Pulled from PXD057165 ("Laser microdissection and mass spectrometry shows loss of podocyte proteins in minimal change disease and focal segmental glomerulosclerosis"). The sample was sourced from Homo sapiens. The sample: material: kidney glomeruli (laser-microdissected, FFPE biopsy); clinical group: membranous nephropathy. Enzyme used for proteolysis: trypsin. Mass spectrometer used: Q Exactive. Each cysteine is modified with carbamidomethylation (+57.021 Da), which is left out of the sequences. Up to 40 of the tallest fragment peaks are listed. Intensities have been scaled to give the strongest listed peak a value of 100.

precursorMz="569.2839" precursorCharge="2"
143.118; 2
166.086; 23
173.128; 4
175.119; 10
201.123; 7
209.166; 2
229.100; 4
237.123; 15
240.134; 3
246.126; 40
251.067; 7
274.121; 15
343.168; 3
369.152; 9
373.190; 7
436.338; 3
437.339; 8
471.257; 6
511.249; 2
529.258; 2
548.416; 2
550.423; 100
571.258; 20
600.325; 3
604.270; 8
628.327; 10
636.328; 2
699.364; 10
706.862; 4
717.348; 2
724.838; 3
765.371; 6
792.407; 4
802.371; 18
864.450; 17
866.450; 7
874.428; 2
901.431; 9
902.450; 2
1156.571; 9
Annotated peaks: y1 +F 166.086; y2 +A 237.123; y6 636.328; y7 +E 765.371; y8 +V 864.450; b2 +CL 274.121; b3 +V 373.190; b7 802.371; b8 +V 901.431; a2 246.126
Suggested sequence: CLVEKGDVAF, probability 99%
Mods: only the fixed ones; Mass error: -0.3 ppm; Matched intensity: 37%; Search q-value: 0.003; Cleavage: one end was not made by the enzyme; Residues the ladder does not order: C1-L2, K5-D7